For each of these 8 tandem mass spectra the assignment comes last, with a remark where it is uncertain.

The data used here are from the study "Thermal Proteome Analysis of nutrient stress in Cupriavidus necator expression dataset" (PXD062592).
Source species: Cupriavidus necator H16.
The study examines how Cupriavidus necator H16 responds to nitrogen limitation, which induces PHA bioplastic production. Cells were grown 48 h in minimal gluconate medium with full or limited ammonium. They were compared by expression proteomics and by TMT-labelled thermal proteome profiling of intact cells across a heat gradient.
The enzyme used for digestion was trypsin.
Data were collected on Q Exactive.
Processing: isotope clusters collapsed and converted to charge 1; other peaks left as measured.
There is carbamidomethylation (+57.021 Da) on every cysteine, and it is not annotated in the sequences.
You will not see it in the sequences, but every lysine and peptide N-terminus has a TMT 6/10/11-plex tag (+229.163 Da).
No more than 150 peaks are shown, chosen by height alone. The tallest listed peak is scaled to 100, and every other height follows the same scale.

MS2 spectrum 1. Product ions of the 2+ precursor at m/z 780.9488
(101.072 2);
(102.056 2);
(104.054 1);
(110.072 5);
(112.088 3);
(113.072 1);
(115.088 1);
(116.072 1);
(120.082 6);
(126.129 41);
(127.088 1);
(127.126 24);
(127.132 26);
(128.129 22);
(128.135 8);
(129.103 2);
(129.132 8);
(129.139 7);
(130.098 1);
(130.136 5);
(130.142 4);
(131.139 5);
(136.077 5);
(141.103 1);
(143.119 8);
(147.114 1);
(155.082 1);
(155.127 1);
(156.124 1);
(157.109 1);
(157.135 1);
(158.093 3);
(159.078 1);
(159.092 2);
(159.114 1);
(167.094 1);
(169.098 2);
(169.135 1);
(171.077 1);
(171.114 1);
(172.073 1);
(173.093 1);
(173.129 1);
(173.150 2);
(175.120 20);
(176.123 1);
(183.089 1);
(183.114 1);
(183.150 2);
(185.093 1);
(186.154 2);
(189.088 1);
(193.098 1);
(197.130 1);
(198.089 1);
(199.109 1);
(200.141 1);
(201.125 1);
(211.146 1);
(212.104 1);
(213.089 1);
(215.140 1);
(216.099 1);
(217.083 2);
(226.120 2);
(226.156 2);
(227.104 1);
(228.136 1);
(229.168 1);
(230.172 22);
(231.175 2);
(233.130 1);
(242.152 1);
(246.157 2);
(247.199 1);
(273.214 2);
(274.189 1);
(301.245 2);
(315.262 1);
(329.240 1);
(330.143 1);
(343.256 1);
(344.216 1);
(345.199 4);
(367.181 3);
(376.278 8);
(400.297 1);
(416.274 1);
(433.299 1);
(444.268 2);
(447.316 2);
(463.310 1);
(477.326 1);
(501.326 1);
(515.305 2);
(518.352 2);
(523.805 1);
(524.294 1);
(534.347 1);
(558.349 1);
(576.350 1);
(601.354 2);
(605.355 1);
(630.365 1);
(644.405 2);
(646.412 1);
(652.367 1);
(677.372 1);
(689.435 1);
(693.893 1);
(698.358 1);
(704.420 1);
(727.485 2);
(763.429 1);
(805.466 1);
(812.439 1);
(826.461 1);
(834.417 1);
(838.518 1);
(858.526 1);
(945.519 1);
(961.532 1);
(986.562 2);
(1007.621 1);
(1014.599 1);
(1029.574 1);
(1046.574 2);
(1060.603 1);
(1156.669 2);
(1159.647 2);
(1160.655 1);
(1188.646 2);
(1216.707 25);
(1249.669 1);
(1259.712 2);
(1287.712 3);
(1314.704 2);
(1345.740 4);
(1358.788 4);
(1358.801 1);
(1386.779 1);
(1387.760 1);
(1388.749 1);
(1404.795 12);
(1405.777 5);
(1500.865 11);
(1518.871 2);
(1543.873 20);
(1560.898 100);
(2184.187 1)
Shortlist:
1) DVAPAELGALVVR, carrying a sodium ion in place of a proton (+21.982 Da) at an undetermined site (probable, 90%)
Fragment ions: parent at 1560.898, tag reporter at 126.129, tag reporter at 127.132, y12 at 1216.707, tag reporter at 127.126, tag ion at 230.172, tag reporter at 128.129, y1 at 175.120, tag reporter at 129.132, tag reporter at 128.135, tag reporter at 129.139, tag reporter at 131.139, tag reporter at 130.136, tag reporter at 130.142, b1 at 345.199, a12 at 1358.788, imm. R-17 at 112.088, b11 at 1287.712, y1-17 at 158.093, b2 at 444.268, b10 at 1188.646, b3 at 515.305, y7 at 727.485, tag ion isotope at 231.175, y2 at 274.189, b12 at 1386.779, a10 at 1160.655, a2 at 416.274, y10-17 at 1029.574, y1-18 at 157.109, b6 at 834.417, y10^2+ at 523.805, y1 isotope at 176.123

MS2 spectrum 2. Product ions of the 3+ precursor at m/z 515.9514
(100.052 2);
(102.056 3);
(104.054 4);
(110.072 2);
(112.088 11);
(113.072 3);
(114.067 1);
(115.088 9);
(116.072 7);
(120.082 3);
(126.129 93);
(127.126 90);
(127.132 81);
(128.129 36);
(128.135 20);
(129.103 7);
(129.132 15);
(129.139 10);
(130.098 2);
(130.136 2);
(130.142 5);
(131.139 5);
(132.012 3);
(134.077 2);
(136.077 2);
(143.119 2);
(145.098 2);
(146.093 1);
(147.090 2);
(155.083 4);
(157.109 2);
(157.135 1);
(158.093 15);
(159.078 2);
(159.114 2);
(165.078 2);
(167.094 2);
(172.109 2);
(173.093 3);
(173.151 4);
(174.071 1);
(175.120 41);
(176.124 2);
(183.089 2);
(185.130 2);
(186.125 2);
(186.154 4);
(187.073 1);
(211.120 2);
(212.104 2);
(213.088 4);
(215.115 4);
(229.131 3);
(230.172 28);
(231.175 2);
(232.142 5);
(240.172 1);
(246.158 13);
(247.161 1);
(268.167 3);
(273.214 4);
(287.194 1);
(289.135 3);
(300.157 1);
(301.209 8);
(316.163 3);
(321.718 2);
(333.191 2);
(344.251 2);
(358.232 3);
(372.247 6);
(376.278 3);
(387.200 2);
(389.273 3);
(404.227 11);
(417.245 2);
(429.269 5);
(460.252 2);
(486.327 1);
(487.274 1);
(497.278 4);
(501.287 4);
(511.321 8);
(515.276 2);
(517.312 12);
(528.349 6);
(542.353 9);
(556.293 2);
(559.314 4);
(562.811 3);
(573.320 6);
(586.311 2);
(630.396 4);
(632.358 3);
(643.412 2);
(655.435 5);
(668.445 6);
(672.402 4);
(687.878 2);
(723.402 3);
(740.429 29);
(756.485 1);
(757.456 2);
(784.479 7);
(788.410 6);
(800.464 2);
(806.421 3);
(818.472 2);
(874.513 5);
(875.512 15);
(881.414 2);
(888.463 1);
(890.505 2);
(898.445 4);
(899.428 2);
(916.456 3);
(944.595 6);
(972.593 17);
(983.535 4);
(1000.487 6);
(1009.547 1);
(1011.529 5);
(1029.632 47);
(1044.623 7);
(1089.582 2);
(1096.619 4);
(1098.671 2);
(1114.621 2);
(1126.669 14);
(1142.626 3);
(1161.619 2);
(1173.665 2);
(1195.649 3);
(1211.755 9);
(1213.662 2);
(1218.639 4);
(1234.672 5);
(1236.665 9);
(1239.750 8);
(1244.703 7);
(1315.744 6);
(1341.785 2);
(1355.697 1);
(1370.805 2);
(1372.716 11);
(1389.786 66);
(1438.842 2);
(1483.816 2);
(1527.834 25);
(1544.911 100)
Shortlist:
1) AARP[Oxidation]DCIIATGR (likely, 70%)
2) something unlisted (unlikely, 30%)
Fragment ions: tag reporter at 126.129, tag reporter at 127.126, tag reporter at 127.132, y1 at 175.120, tag reporter at 128.129, tag ion at 230.172, tag reporter at 128.135, y1-17 at 158.093, tag reporter at 129.132, imm. R-17 at 112.088, y4 at 404.227, tag reporter at 129.139, b3-17 at 511.321, b1 at 301.209, b2 at 372.247, b3 at 528.349, y9-18 at 1000.487, tag reporter at 130.142, y2 at 232.142, tag reporter at 131.139, b7-18 at 1011.529, y6 at 630.396, a1 at 273.214, y2-17 at 215.115, b6-18 at 898.445, y3-17 at 316.163, b8-18^2+ at 562.811, b6 at 916.456, b9-18 at 1195.649, b8 at 1142.626, tag reporter at 130.136, y1-18 at 157.109, y3 at 333.191, a2 at 344.251, b9 at 1213.662, y1 isotope at 176.124, tag ion isotope at 231.175, b6-17 at 899.428, y4-17 at 387.200, a6 at 888.463

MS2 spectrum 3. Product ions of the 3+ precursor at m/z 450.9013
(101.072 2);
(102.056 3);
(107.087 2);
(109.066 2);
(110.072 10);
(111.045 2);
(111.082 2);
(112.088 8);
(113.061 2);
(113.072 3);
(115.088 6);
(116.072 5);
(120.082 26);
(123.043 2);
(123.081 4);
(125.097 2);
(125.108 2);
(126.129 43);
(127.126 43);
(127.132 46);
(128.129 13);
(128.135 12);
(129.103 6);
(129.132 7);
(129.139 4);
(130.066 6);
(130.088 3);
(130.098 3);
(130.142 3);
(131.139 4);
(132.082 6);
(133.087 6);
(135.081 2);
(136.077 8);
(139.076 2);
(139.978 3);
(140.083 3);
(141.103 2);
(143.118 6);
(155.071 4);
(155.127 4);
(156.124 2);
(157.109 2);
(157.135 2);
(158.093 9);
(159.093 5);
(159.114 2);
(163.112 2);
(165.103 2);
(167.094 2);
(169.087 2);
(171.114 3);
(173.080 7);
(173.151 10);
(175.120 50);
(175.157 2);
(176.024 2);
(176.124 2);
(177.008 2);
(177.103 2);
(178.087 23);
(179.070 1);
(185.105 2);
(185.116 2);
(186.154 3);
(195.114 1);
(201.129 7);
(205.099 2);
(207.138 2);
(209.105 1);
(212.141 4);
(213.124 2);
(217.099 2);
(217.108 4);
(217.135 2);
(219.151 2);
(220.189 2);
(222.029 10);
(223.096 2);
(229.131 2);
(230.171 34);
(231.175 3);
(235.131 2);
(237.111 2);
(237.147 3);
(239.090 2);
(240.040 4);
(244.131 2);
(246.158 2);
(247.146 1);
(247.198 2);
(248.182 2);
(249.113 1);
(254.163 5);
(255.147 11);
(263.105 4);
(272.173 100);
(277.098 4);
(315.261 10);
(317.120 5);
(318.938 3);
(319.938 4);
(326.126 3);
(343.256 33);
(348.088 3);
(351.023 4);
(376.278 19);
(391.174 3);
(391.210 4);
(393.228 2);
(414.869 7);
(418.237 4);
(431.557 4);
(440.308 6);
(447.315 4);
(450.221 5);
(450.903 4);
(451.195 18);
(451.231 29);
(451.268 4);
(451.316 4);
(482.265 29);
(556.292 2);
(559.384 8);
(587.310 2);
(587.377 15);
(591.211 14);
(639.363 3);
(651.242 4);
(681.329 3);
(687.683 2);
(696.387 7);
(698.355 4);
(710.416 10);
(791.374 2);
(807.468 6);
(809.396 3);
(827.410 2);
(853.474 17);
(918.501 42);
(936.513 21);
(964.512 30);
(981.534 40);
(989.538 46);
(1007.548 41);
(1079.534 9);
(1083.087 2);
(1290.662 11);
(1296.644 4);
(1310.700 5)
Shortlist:
1) LPFIPEDPR with a calcium ion in place of two protons (+37.947 Da); the site is not settled (probable, 90%)
Fragment ions: y2 at 272.173, y1 at 175.120, tag reporter at 127.132, tag reporter at 127.126, tag reporter at 126.129, tag ion at 230.171, b1 at 343.256, b6 at 964.512, imm. F at 120.082, a6 at 936.513, b3 at 587.377, tag reporter at 128.129, tag reporter at 128.135, y2-17 at 255.147, a1 at 315.261, b7 at 1079.534, y1-17 at 158.093, imm. R-17 at 112.088, a3 at 559.384, tag reporter at 129.132, b2 at 440.308, y5-18^2+ at 317.120, y2-18 at 254.163, tag reporter at 131.139, tag reporter at 129.139, parent^3+ at 450.903, y5 at 651.242, tag reporter at 130.142, y5^2+ at 326.126, tag ion isotope at 231.175, y1-18 at 157.109, y1 isotope at 176.124

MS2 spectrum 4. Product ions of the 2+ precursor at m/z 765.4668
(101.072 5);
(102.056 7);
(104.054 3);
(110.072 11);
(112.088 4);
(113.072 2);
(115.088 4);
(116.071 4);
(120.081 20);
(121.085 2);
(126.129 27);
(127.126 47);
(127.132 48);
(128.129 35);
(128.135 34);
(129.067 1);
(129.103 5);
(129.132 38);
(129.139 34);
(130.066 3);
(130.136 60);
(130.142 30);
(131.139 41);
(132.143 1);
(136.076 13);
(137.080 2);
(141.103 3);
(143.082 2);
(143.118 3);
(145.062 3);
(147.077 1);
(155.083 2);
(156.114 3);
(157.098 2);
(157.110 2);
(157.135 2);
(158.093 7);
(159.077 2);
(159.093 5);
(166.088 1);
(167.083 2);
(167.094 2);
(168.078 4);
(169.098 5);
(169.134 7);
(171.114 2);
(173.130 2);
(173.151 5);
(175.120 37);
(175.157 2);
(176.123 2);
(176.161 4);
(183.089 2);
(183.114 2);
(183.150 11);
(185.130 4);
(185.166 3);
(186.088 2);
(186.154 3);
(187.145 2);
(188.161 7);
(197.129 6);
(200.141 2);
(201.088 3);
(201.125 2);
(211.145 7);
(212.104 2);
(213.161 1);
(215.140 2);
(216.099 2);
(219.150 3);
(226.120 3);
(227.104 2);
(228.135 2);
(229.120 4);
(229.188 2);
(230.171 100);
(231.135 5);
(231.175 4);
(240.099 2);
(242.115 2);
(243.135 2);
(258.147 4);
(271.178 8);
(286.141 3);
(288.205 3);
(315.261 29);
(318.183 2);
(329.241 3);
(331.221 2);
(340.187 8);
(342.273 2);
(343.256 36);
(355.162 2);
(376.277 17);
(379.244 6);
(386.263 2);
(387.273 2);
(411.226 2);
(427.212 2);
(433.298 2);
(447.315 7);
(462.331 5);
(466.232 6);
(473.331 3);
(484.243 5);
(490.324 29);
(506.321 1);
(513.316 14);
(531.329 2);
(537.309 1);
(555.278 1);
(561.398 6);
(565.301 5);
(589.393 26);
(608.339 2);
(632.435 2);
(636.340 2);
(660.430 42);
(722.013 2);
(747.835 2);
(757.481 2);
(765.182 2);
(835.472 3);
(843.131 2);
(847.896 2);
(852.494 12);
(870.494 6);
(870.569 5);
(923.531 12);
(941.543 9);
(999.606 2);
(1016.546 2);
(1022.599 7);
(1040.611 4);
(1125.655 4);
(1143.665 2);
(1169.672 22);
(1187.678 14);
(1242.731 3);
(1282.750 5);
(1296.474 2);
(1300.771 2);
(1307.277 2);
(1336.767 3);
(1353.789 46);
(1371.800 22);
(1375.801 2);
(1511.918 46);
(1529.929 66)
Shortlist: unknown

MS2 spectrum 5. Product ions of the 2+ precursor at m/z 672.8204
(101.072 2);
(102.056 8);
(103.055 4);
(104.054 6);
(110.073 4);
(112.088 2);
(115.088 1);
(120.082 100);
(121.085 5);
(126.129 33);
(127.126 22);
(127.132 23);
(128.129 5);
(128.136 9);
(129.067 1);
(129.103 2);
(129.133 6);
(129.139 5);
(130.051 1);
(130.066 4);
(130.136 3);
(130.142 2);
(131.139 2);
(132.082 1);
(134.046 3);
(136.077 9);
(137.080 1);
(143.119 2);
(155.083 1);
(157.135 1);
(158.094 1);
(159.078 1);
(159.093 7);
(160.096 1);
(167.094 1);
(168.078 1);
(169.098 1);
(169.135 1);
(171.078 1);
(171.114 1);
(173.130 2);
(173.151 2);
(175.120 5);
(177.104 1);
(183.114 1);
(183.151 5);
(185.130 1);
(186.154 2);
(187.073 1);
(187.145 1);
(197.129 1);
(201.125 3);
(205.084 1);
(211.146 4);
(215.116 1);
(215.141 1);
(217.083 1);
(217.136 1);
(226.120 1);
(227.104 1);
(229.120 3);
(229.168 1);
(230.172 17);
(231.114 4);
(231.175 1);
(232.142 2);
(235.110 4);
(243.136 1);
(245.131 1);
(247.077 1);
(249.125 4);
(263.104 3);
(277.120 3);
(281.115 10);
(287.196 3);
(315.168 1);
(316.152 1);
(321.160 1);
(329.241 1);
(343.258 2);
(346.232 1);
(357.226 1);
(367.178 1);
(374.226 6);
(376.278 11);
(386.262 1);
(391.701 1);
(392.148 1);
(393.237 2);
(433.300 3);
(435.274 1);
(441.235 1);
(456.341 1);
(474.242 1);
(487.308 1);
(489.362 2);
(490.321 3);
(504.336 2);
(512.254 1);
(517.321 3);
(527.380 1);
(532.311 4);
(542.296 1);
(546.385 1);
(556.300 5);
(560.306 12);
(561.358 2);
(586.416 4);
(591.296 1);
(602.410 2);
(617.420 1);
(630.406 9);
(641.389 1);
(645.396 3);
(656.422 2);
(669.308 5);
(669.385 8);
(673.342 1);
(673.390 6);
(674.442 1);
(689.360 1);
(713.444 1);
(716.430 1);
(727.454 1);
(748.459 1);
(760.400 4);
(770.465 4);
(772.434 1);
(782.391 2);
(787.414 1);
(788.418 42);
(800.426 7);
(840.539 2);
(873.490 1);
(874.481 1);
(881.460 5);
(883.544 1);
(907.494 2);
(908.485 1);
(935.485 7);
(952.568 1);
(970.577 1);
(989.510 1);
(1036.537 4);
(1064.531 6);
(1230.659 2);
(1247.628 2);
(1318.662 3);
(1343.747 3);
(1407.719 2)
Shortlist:
1) GSWLDFEFD (confident, 99%)
Mods: only the fixed ones
Fragment ions: imm. F at 120.082, b5 at 788.418, tag reporter at 126.129, tag reporter at 127.132, tag reporter at 127.126, tag ion at 230.172, b3 at 560.306, y2 at 281.115, tag reporter at 128.136, imm. E at 102.056, imm. W at 159.093, b6 at 935.485, b7 at 1064.531, b2 at 374.226, tag reporter at 129.133, tag reporter at 128.129, tag reporter at 129.139, imm. F isotope at 121.085, a3 at 532.311, internal-FE-28 at 249.125, a7 at 1036.537, tag reporter at 130.136, internal-LD at 229.120, y1 at 134.046, y2-18 at 263.104, b1 at 287.196, internal-FE at 277.120, internal-LD-28 at 201.125, tag reporter at 131.139, a6 at 907.494, tag reporter at 130.142, a2 at 346.232, y3-18 at 392.148, imm. W isotope at 160.096, b3-18 at 542.296, tag ion isotope at 231.175

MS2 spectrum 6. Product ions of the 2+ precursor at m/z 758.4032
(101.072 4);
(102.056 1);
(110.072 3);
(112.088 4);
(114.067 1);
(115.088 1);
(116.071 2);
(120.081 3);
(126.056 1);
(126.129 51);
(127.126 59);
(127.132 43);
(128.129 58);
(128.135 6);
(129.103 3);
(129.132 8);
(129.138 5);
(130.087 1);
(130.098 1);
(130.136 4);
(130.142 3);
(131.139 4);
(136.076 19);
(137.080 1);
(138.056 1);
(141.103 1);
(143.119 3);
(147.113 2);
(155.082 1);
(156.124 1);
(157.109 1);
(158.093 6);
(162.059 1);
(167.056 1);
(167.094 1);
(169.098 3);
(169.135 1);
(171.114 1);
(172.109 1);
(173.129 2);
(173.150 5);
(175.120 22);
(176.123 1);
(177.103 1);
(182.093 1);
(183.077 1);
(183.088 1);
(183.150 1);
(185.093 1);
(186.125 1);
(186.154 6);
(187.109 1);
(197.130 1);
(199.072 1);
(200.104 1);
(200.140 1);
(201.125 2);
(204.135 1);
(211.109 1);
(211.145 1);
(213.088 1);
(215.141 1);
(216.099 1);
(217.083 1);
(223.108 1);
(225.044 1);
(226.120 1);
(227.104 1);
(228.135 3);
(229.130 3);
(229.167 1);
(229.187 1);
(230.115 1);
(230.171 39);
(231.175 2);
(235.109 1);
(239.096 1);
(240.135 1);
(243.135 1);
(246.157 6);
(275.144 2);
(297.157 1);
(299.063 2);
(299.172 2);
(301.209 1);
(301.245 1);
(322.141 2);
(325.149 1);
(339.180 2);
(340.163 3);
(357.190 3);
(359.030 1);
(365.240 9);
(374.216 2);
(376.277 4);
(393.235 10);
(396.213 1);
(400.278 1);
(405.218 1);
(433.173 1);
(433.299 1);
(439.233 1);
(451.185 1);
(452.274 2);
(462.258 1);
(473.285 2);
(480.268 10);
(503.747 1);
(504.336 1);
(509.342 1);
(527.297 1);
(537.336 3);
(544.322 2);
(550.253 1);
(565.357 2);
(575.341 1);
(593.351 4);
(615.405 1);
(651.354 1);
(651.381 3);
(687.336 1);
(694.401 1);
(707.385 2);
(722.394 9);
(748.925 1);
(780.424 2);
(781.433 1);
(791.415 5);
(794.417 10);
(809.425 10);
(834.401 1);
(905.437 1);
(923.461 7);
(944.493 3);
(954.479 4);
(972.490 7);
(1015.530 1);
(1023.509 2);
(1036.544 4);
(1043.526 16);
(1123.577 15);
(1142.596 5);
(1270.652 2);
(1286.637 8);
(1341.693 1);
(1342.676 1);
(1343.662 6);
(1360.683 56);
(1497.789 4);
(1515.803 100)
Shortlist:
1) YSIESYAVQAR (confident, 99%)
Mods: only the fixed ones
Fragment ions: parent at 1515.803, tag reporter at 127.126, tag reporter at 128.129, tag reporter at 126.129, tag reporter at 127.132, tag ion at 230.171, y1 at 175.120, imm. Y at 136.076, b7 at 1043.526, y10 at 1123.577, y7 at 794.417, b5 at 809.425, b1 at 393.235, b2 at 480.268, a1 at 365.240, b4 at 722.394, tag reporter at 129.132, b6 at 972.490, y8 at 923.461, tag reporter at 128.135, y1-17 at 158.093, y2 at 246.157, b5-18 at 791.415, tag reporter at 129.138, b8 at 1142.596, b6-18 at 954.479, b3 at 593.351, imm. Q at 101.072, tag reporter at 131.139, imm. R-17 at 112.088, tag reporter at 130.136, y9 at 1036.544, tag reporter at 130.142, a6 at 944.493, y3-17 at 357.190, y2-17 at 229.130, b9 at 1270.652, tag ion isotope at 231.175, a2 at 452.274, a3 at 565.357, internal-AVQ at 299.172, internal-SYA at 322.141, y5 at 544.322, y6 at 707.385, y4 at 473.285, y3 at 374.216, a7 at 1015.530, a4 at 694.401, y1-18 at 157.109, a5 at 781.433, b10 at 1341.693, imm. E at 102.056, b3-18 at 575.341, imm. Y isotope at 137.080, y1 isotope at 176.123, internal-ESYA at 451.185, y5-17 at 527.297, b2-18 at 462.258

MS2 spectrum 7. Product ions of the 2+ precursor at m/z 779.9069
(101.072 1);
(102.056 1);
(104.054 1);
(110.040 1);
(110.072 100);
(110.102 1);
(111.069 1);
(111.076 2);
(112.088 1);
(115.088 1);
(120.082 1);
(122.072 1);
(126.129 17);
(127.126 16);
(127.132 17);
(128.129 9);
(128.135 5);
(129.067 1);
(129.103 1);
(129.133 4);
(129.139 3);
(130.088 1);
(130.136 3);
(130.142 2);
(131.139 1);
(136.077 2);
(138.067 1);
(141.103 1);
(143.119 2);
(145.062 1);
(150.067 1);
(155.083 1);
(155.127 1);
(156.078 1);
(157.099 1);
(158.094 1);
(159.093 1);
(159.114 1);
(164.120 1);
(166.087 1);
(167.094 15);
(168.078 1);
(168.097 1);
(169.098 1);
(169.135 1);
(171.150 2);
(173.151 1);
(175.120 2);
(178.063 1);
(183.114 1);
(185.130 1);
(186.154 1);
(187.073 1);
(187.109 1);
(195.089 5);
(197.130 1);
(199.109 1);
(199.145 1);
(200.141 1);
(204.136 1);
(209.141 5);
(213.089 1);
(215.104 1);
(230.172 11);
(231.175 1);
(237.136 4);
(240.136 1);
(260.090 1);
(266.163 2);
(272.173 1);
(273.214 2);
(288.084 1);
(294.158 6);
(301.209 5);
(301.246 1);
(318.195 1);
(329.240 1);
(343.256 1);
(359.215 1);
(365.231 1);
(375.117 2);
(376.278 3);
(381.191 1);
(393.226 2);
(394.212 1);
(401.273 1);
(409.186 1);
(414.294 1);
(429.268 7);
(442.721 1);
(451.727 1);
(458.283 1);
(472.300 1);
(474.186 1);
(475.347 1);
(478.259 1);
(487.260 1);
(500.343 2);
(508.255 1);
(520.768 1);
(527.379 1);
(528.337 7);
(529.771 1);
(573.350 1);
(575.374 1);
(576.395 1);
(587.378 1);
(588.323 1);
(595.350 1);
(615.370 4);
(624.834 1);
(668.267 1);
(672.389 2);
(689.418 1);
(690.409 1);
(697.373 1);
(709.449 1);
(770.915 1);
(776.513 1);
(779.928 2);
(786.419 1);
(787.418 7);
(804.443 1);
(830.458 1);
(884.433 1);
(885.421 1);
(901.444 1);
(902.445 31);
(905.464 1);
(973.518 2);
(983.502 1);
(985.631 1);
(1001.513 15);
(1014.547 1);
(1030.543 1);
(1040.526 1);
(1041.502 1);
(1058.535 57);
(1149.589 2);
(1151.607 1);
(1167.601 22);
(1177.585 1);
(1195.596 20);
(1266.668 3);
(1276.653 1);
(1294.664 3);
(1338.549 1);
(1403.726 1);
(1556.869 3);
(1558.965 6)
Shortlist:
1) AQVSGDDVGHVVF (confident, 99%)
Mods: only the fixed ones
Fragment ions: imm. H at 110.072, b9 at 1058.535, b7 at 902.445, a10 at 1167.601, b10 at 1195.596, tag reporter at 127.132, tag reporter at 126.129, tag reporter at 127.126, internal-GH-28 at 167.094, b8 at 1001.513, tag ion at 230.172, tag reporter at 128.129, b3 at 528.337, b2 at 429.268, b6 at 787.418, internal-VGH at 294.158, internal-GH at 195.089, b1 at 301.209, tag reporter at 128.135, internal-HV-28 at 209.141, b4 at 615.370, tag reporter at 129.133, internal-HV at 237.136, tag reporter at 130.136, a11 at 1266.668, b11 at 1294.664, tag reporter at 129.139, internal-VV-28 at 171.150, imm. H isotope at 111.076, a1 at 273.214, a8 at 973.518, tag reporter at 130.142, b5 at 672.389, a3 at 500.343, internal-SGDD at 375.117, internal-VGHV at 393.226, tag reporter at 131.139, b9-18 at 1040.526, imm. F at 120.082, internal-VV at 199.145, internal-VG-28 at 129.103, internal-GDD at 288.084, b7-18 at 884.433, tag ion isotope at 231.175, b11-18 at 1276.653, a9 at 1030.543, internal-VS at 187.109, b10-18 at 1177.585, a2 at 401.273, internal-DVGH at 409.186, b8-18 at 983.502, y1 at 166.087, imm. Q at 101.072, internal-SGD at 260.090, internal-VS-18 at 169.098, b7-17 at 885.421, b9-17 at 1041.502, internal-DV at 215.104, internal-GH-28 isotope at 168.097, a4 at 587.378, internal-VS-28 at 159.114, b12^2+ at 697.373, internal-SG at 145.062, internal-VG at 157.099

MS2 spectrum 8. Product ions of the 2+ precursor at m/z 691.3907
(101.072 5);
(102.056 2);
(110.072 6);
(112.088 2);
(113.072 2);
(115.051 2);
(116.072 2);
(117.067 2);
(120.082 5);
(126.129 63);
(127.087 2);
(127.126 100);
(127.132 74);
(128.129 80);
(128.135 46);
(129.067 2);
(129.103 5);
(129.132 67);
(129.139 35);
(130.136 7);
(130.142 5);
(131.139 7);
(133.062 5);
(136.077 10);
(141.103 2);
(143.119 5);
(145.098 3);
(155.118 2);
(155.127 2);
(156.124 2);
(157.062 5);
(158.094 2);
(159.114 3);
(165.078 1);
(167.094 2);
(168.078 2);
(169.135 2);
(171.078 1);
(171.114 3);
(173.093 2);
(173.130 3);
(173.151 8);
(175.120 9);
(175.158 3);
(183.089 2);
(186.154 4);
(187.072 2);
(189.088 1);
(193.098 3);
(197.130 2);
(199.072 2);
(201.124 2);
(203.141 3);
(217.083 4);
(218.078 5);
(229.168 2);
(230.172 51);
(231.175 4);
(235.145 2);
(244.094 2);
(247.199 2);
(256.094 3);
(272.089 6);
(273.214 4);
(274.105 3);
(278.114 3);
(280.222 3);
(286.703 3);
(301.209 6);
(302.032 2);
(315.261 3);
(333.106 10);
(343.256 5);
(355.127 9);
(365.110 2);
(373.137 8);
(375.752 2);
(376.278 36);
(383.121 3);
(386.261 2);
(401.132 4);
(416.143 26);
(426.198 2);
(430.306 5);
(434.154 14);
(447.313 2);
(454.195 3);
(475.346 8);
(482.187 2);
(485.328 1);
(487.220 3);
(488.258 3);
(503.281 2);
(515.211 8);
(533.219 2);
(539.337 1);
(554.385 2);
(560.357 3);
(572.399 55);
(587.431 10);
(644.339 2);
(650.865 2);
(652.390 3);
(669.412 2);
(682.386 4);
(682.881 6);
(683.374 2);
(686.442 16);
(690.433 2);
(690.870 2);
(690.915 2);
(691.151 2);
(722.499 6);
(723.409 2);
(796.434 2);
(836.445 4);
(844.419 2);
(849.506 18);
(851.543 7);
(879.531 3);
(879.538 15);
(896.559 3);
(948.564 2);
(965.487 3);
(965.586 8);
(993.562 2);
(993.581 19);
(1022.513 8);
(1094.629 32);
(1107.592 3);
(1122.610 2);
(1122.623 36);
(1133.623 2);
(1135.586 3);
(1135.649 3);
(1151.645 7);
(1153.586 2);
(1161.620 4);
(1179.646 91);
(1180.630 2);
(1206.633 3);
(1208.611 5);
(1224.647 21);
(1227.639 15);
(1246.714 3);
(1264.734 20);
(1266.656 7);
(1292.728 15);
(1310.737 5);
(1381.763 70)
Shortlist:
1) KYENEGIA (confident, 98%)
Mods: only the fixed ones
Fragment ions: tag reporter at 127.126, b6 at 1179.646, tag reporter at 128.129, tag reporter at 127.132, tag reporter at 129.132, tag reporter at 126.129, tag ion at 230.172, tag reporter at 128.135, b5 at 1122.623, tag reporter at 129.139, a5 at 1094.629, a7 at 1264.734, b4 at 993.581, b7 at 1292.728, imm. Y at 136.077, b1 at 587.431, internal-ENE-18 at 355.127, a4 at 965.586, internal-ENE at 373.137, a6 at 1151.645, tag reporter at 131.139, a3 at 851.543, tag reporter at 130.136, a2 at 722.499, parent-17^2+ at 682.881, tag reporter at 130.142, tag ion isotope at 231.175, parent-18^2+ at 682.386, y2 at 203.141, b3 at 879.531, imm. E at 102.056